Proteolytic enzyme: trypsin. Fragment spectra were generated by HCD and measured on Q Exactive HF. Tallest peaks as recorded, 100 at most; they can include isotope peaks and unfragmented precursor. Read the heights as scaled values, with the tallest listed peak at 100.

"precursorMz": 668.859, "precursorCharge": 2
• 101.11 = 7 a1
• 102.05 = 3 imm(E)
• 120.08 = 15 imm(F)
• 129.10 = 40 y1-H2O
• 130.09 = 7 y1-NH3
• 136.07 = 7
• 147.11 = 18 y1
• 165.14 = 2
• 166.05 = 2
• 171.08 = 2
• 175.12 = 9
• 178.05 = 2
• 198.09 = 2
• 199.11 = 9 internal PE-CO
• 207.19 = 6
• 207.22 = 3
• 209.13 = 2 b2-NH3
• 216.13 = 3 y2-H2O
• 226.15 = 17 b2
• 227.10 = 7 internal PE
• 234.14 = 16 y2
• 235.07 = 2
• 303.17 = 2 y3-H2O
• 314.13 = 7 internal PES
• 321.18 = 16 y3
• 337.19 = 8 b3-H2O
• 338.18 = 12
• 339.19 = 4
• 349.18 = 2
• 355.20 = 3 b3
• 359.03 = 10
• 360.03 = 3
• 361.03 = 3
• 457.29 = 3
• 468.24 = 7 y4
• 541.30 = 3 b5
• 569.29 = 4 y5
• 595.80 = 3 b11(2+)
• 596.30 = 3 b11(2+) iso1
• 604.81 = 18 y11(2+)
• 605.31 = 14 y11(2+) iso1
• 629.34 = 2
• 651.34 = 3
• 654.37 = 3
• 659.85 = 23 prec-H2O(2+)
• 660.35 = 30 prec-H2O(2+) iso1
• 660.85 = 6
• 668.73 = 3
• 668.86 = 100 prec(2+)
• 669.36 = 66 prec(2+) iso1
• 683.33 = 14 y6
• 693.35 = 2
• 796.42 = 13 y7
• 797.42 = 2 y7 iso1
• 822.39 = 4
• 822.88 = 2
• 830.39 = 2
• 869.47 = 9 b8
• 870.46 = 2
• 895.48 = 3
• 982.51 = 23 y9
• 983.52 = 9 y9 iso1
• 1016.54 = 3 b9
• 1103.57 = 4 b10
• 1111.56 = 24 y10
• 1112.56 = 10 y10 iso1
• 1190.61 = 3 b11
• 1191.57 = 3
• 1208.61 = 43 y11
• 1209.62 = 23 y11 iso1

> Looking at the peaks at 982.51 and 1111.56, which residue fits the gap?
The step is 129.05; glutamate (E) has residue mass 129.04 and matches it.

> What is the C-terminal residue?
Lysine, K.

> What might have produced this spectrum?
KPESVLNTFSSK [very strong]

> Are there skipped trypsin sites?
There are none.

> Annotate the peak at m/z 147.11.
The ion y1 accounts for m/z 147.11: the last residue (K), charge 1+.

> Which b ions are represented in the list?
b2, b3, b5, b8, b9, b10 and b11.

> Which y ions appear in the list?
y1, y2, y3, y4, y5, y6, y7, y9, y10 and y11.